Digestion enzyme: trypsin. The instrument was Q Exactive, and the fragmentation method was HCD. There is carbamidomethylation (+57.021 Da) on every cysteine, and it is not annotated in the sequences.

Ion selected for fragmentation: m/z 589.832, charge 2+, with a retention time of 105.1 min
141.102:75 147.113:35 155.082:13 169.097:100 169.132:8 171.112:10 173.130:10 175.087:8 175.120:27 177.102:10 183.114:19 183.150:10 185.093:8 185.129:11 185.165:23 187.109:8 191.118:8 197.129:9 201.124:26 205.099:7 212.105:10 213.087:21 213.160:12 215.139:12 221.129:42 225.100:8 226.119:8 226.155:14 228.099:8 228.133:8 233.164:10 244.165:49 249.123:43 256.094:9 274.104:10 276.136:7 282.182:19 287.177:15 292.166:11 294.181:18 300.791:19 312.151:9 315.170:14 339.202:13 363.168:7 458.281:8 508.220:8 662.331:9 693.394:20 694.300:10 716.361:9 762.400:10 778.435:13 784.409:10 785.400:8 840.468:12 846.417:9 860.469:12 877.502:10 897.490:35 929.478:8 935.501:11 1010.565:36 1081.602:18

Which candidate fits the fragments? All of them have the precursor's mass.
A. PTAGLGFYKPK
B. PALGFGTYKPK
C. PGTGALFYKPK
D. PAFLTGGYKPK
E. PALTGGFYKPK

Pick B, PALGFGTYKPK.

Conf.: 0.99
Fragment ions: a2 (141.102), y1 (147.113), b2 (169.097), y2-18 (226.155), y2 (244.165), b3 (282.182), b4 (339.202), internal-GFGT (363.168), y6 (693.394), y7 (840.468), y8 (897.490), b9 (935.501), y9 (1010.565), y10 (1081.602)